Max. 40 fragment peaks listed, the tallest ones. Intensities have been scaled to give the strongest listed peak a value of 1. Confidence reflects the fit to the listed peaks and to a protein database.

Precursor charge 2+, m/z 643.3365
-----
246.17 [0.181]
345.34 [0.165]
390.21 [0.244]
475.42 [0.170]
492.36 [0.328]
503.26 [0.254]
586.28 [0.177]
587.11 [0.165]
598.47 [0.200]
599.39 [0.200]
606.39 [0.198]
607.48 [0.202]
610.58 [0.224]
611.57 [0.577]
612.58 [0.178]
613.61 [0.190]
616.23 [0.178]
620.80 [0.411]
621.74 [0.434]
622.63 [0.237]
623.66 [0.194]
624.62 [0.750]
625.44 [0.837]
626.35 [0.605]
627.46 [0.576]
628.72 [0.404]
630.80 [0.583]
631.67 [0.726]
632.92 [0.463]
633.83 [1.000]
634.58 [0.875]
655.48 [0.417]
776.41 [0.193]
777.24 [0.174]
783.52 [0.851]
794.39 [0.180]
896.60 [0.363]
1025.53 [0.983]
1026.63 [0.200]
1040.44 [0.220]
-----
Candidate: LM(+15.99)EIQYFVAR - 0.99
PTMs: oxidation on M2
Molecular formula: C59H92N14O16S
Order not shown by the fragments: L1-M2, A9-R10
Fragment assignments: 246.17 [y2], 345.34 [y3], 390.21 [b3], 475.42 [a4 or y4-17], 492.36 [y4], 503.26 [b4], 634.58 [precursor-18^2], 655.48 [y5], 776.41 [b6-18], 783.52 [y6], 794.39 [b6], 896.60 [y7], 1025.53 [y8], 1026.63 [y8 iso1], 1040.44 [b8]

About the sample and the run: The analysed material came from Magallana gigas. The sample: material: gill mitochondria. Enzyme: trypsin. Method used for fragmentation: CID. Fragment tolerance: 0.5 m/z.